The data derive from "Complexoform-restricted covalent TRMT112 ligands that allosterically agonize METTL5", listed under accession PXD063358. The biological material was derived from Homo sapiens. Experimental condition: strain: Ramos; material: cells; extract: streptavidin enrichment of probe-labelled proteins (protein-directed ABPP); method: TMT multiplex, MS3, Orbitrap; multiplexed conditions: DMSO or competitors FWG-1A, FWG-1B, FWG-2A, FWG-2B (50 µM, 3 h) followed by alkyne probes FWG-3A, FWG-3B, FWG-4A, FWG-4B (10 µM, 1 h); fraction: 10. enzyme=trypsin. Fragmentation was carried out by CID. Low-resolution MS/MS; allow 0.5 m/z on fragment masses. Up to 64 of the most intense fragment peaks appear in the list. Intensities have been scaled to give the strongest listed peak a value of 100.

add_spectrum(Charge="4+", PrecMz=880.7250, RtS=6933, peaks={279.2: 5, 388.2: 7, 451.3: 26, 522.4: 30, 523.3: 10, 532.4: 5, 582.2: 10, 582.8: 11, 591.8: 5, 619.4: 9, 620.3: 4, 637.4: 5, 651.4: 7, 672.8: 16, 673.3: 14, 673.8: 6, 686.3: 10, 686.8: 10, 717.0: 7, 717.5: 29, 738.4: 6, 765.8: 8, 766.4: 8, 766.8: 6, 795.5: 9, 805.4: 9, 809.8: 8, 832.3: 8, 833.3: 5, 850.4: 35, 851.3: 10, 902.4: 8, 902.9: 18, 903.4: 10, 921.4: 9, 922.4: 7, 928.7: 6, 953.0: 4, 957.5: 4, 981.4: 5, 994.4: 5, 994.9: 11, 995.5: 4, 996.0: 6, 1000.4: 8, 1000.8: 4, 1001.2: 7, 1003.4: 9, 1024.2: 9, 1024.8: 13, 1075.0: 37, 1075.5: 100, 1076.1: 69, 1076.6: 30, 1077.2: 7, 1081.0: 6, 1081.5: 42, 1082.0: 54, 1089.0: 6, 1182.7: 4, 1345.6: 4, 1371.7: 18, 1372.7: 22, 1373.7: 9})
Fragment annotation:
m/z 451.3: y1 +K(tmtpro)
m/z 522.4: y2 +A
m/z 651.4: y3 +E
m/z 738.4: y4 +S
m/z 795.5: y5 +G
m/z 1371.7: y11
m/z 686.3: y11++
m/z 902.9: y12++ +K(tmtpro)
m/z 981.4: b6
m/z 765.8: b10++
m/z 1075.5: b13++ +SVK(tmtpro)
m/z 850.4: b12-H2O++
m/z 523.3: y2 13C
First choice: (tmtpro)-SPYTLDSLYWSVK(tmtpro)PASSSFGSEAK(tmtpro) [highly likely, 90%]
Modified residues: a TMTpro tag on the N-terminus, a TMTpro tag on K13 and a TMTpro tag on K24
Elemental formula: C143[13C]21H250N30[15N]6O48
Share of listed intensity explained: 31%
Backbone bonds with an ion: 9 of 23